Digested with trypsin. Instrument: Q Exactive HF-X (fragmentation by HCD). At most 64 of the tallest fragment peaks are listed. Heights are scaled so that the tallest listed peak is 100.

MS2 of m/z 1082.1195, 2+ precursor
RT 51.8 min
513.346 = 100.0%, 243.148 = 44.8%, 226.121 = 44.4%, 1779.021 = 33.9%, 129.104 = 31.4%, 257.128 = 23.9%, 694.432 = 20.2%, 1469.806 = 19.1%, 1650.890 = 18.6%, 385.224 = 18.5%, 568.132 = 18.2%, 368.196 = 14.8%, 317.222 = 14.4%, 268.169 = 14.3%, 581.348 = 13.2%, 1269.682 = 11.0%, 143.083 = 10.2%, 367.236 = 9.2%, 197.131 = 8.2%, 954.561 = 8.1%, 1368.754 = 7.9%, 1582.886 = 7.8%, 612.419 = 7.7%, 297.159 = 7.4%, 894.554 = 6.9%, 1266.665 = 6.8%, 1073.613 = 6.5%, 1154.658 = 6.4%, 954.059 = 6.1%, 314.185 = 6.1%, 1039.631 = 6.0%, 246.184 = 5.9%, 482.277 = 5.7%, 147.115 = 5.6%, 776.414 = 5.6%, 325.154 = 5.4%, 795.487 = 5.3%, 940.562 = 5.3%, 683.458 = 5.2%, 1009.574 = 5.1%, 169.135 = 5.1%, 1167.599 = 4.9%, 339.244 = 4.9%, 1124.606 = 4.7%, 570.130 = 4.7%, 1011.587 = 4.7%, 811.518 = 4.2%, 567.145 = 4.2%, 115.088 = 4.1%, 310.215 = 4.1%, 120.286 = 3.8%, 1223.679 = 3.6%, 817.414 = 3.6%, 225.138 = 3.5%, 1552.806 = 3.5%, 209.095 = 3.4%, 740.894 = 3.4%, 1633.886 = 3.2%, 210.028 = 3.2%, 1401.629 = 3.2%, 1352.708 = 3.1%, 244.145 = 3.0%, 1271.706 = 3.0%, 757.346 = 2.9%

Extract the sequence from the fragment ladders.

The 2+ precursor ion, m/z 1082.1195, has neutral mass 2162.224 Da.

For the y series, read from the C-terminus and start from water plus a proton (19.018):
y1 147.115: +128.097 = K
y2 246.184: +99.069 = V
y3 317.222: +71.038 = A
y5 513.346: +196.124 = a gap that could be P + V
y6 612.419: +99.073 = V
y7 683.458: +71.039 = A
y8 811.518: +128.060 = Q
y9 940.562: +129.044 = E
y10 1039.631: +99.069 = V
y11 1154.658: +115.027 = D
y12 1269.682: +115.024 = D
y13 1368.754: +99.072 = V
y14 1469.806: +101.052 = T
y15 1582.886: +113.080 = L/I
y17 1779.021: +196.135 = a gap that could be P + V
MH+ minus the last y ion: 384.21 = a gap (residues unknown)

The b ladder begins at 1.007 (a proton) and is read from the N-terminus:
b2 143.083: +142.076 = tentatively A + A
b3 257.128: +114.045 = N
b4 385.224: +128.096 = K
b5 482.277: +97.053 = P
b6 581.348: +99.071 = V
b7 694.432: +113.084 = L/I
b8 795.487: +101.055 = T
b9 894.554: +99.067 = V
b10 1009.574: +115.020 = D
b11 1124.606: +115.032 = D
b12 1223.679: +99.073 = V
b? 1650.890: +427.211 = a gap (residues unknown)

These steps get as far as [142.076 Da]NKPVLTVDDVEQAV[196.124 Da]AVK, leaving the gaps open. Any L could be I.

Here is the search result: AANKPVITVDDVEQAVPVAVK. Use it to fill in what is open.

The gap of 142.076 is AA, calculated 142.074.
The gap of 196.124 is PV, calculated 196.121.
Whole peptide: calculated 2162.195 Da, measured 2162.224.

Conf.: 0.99
Ion assignments: 115.088 a2; 129.104 y1-H2O; 143.083 b2; 147.115 y1; 169.135 internal PV-CO; 197.131 internal PV; 243.148 internal NK; 246.184 y2; 257.128 b3; 268.169 internal AVP; 310.215 internal PVI; 314.185 internal ANK; 317.222 y3; 367.236 internal AVPV; 368.196 b4-NH3; 385.224 b4; 482.277 b5; 513.346 y5; 581.348 b6; 612.419 y6; 683.458 y7; 694.432 b7; 740.894 b14++; 776.414 b15++; 795.487 b8; 811.518 y8; 894.554 b9; 940.562 y9; 954.059 y18++; 954.561 y18++ 13C; 1009.574 b10; 1039.631 y10; 1073.613 prec-NH3++; 1124.606 b11; 1154.658 y11; 1223.679 b12; 1269.682 y12; 1368.754 y13; 1469.806 y14; 1582.886 y15; 1650.890 b16; 1779.021 y17